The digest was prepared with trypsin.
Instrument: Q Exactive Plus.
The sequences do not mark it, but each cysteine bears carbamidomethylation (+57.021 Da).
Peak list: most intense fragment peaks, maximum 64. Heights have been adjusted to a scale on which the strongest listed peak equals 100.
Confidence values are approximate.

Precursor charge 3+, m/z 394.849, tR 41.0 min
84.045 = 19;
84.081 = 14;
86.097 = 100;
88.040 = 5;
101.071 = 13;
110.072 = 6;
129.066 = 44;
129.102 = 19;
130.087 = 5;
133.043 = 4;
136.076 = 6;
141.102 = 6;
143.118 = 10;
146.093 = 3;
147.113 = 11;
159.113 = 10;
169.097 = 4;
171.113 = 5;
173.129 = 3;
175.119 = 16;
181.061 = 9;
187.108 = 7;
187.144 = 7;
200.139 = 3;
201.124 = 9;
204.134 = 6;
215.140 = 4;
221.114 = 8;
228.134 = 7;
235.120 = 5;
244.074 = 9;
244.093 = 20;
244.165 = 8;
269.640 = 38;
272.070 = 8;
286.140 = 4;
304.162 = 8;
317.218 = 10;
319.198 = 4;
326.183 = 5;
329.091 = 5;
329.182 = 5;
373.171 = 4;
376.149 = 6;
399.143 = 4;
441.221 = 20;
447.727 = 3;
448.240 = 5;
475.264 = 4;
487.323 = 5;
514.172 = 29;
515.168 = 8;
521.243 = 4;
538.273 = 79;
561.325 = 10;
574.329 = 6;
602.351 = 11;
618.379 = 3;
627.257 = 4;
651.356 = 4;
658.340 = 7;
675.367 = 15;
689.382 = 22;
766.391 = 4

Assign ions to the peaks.
84.045 → imm E-H2O
86.097 → imm L/I
88.040 → imm D
101.071 → a1
110.072 → imm H
129.066 → internal-GA
133.043 → imm C(cam)
175.119 → y1
221.114 → y3²⁺
235.120 → internal-PH
244.093 → internal-GAD
269.640 → y4²⁺
272.070 → b2-NH3
304.162 → y2
326.183 → y5²⁺
329.091 → b3-NH3
399.143 → b4-H2O
441.221 → y3
447.727 → y8²⁺
514.172 → b5-H2O
521.243 → y4-NH3
538.273 → y4
627.257 → b6-H2O
651.356 → y5
766.391 → y6

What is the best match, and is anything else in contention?
QCGADIPHER (confident, 99%)

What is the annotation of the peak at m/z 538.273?
m/z 538.273 represents y4, namely the last 4 residues (PHER), charge 1+.